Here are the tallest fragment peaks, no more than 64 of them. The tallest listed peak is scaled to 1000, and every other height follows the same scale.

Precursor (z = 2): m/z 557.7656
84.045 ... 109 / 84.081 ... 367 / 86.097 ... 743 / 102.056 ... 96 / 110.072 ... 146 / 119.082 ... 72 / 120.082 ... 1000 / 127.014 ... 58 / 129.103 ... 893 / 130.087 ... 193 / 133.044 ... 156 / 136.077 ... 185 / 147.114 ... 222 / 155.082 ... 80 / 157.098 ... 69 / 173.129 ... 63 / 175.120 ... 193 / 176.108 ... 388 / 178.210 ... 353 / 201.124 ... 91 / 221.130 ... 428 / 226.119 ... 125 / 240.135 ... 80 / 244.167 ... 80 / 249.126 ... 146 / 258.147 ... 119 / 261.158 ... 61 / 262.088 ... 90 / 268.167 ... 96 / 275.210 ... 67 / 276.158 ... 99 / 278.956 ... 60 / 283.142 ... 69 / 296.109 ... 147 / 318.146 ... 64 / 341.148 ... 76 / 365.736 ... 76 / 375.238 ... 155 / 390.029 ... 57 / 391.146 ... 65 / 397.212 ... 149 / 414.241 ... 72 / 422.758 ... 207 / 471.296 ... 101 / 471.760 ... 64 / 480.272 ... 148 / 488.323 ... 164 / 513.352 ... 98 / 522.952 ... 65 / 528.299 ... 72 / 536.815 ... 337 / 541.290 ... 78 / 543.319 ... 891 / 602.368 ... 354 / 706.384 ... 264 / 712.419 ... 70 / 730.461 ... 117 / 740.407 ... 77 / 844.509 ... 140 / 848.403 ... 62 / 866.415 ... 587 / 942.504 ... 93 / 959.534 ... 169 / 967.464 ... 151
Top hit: FTC(+57.02)YPGLEK (99%)
PTMs: carbamidomethylation on C3
Molecular formula: C51H75N11O15S
Calculated monoisotopic mass: 1113.5165 Da
Share of listed intensity explained: 60%
Ion assignments:
84.045 ... 109 imm(E-H2O) / 84.081 ... 367 imm(K-NH3) / 86.097 ... 743 imm(L/I) / 102.056 ... 96 imm(E) / 110.072 ... 146 n/a / 119.082 ... 72 n/a / 120.082 ... 1000 imm(F) / 127.014 ... 58 n/a / 129.103 ... 893 y1-H2O+ / 130.087 ... 193 y1-NH3+ / 133.044 ... 156 imm(C(cam)) / 136.077 ... 185 imm(Y) / 147.114 ... 222 y1+ / 155.082 ... 80 int. PG / 157.098 ... 69 n/a / 173.129 ... 63 n/a / 175.120 ... 193 n/a / 176.108 ... 388 n/a / 178.210 ... 353 n/a / 201.124 ... 91 n/a / 221.130 ... 428 a2+ / 226.119 ... 125 n/a / 240.135 ... 80 n/a / 244.167 ... 80 n/a / 249.126 ... 146 b2+ / 258.147 ... 119 y2-H2O+ / 261.158 ... 61 n/a / 262.088 ... 90 int. TC(+57.02) / 268.167 ... 96 int. PGL / 275.210 ... 67 n/a / 276.158 ... 99 y2+ / 278.956 ... 60 n/a / 283.142 ... 69 n/a / 296.109 ... 147 n/a / 318.146 ... 64 int. YPG / 341.148 ... 76 n/a / 365.736 ... 76 n/a / 375.238 ... 155 n/a / 390.029 ... 57 n/a / 391.146 ... 65 b3-H2O+ / 397.212 ... 149 int. PGLE / 414.241 ... 72 n/a / 422.758 ... 207 n/a / 471.296 ... 101 n/a / 471.760 ... 64 n/a / 480.272 ... 148 n/a / 488.323 ... 164 n/a / 513.352 ... 98 n/a / 522.952 ... 65 n/a / 528.299 ... 72 n/a / 536.815 ... 337 n/a / 541.290 ... 78 n/a / 543.319 ... 891 y5+ / 602.368 ... 354 n/a / 706.384 ... 264 y6+ / 712.419 ... 70 n/a / 730.461 ... 117 n/a / 740.407 ... 77 n/a / 844.509 ... 140 n/a / 848.403 ... 62 y7-H2O+ / 866.415 ... 587 y7+ / 942.504 ... 93 n/a / 959.534 ... 169 n/a / 967.464 ... 151 y8+

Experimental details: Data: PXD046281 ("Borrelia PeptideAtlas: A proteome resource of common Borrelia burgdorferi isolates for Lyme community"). Taxon: Borreliella burgdorferi. Experimental condition: run type: fraction series; strain: B31-5A4; extract: total proteome, high pH reversed-phase fractionation; fraction: fraction 1.